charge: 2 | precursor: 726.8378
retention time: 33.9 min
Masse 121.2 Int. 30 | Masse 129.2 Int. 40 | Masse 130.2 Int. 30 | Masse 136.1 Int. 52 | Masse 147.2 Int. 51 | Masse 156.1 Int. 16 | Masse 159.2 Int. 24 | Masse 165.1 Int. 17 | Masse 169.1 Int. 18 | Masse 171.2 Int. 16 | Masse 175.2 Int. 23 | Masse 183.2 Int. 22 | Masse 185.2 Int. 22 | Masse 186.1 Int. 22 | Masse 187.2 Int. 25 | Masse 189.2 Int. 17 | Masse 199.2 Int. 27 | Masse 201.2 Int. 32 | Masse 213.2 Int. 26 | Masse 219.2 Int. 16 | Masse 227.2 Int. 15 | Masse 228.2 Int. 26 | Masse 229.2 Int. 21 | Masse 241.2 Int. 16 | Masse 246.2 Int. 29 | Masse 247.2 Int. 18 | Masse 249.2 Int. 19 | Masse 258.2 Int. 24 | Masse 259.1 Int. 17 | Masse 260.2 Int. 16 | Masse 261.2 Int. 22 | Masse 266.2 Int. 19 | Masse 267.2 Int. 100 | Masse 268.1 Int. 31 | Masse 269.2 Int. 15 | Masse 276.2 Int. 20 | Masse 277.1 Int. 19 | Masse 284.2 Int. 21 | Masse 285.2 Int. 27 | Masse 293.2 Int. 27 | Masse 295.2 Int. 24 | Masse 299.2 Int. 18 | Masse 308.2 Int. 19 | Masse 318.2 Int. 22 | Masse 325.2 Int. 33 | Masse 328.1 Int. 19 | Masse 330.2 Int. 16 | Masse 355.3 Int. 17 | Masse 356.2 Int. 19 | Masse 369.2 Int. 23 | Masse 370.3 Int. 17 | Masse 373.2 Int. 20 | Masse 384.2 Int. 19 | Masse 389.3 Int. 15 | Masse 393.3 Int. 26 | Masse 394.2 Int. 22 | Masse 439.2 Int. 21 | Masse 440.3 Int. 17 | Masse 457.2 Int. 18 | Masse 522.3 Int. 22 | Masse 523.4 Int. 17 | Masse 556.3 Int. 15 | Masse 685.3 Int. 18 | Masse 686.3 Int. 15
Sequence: FFQEDTYEFVK (0.99)
PTMs: none; Molecular formula: C70H93N13O21; Theoretical neutral mass: 1451.6609 Da; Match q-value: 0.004; Protein: Uncharacterized protein LOC551566 (LOC551566, A0A7M7L9E6); Species: Apis mellifera
Matched peaks:
Masse 121.2 Int. 30 = unassigned | Masse 129.2 Int. 40 = y1-H2O | Masse 130.2 Int. 30 = unassigned | Masse 136.1 Int. 52 = immonium Y | Masse 147.2 Int. 51 = y1 | Masse 156.1 Int. 16 = unassigned | Masse 159.2 Int. 24 = unassigned | Masse 165.1 Int. 17 = unassigned | Masse 169.1 Int. 18 = unassigned | Masse 171.2 Int. 16 = unassigned | Masse 175.2 Int. 23 = unassigned | Masse 183.2 Int. 22 = unassigned | Masse 185.2 Int. 22 = unassigned | Masse 186.1 Int. 22 = unassigned | Masse 187.2 Int. 25 = unassigned | Masse 189.2 Int. 17 = unassigned | Masse 199.2 Int. 27 = unassigned | Masse 201.2 Int. 32 = unassigned | Masse 213.2 Int. 26 = unassigned | Masse 219.2 Int. 16 = unassigned | Masse 227.2 Int. 15 = unassigned | Masse 228.2 Int. 26 = y2-H2O | Masse 229.2 Int. 21 = unassigned | Masse 241.2 Int. 16 = unassigned | Masse 246.2 Int. 29 = y2 | Masse 247.2 Int. 18 = unassigned | Masse 249.2 Int. 19 = unassigned | Masse 258.2 Int. 24 = unassigned | Masse 259.1 Int. 17 = unassigned | Masse 260.2 Int. 16 = unassigned | Masse 261.2 Int. 22 = unassigned | Masse 266.2 Int. 19 = unassigned | Masse 267.2 Int. 100 = a2 | Masse 268.1 Int. 31 = unassigned | Masse 269.2 Int. 15 = unassigned | Masse 276.2 Int. 20 = unassigned | Masse 277.1 Int. 19 = unassigned | Masse 284.2 Int. 21 = unassigned | Masse 285.2 Int. 27 = unassigned | Masse 293.2 Int. 27 = unassigned | Masse 295.2 Int. 24 = b2 | Masse 299.2 Int. 18 = unassigned | Masse 308.2 Int. 19 = unassigned | Masse 318.2 Int. 22 = unassigned | Masse 325.2 Int. 33 = unassigned | Masse 328.1 Int. 19 = unassigned | Masse 330.2 Int. 16 = unassigned | Masse 355.3 Int. 17 = unassigned | Masse 356.2 Int. 19 = unassigned | Masse 369.2 Int. 23 = unassigned | Masse 370.3 Int. 17 = unassigned | Masse 373.2 Int. 20 = unassigned | Masse 384.2 Int. 19 = unassigned | Masse 389.3 Int. 15 = unassigned | Masse 393.3 Int. 26 = y3 | Masse 394.2 Int. 22 = unassigned | Masse 439.2 Int. 21 = unassigned | Masse 440.3 Int. 17 = unassigned | Masse 457.2 Int. 18 = unassigned | Masse 522.3 Int. 22 = y4 | Masse 523.4 Int. 17 = unassigned | Masse 556.3 Int. 15 = unassigned | Masse 685.3 Int. 18 = y5 | Masse 686.3 Int. 15 = unassigned

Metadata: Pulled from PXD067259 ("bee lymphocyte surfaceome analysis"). This sample is of Apis mellifera origin. The sample: material: hemocytes; extract: cell-surface tryptic shaving peptides. Peptides were produced with trypsin as the protease. The spectra come from Orbitrap Exploris 240, and fragmentation was by HCD. MS2 resolution: low (0.5 m/z tolerance).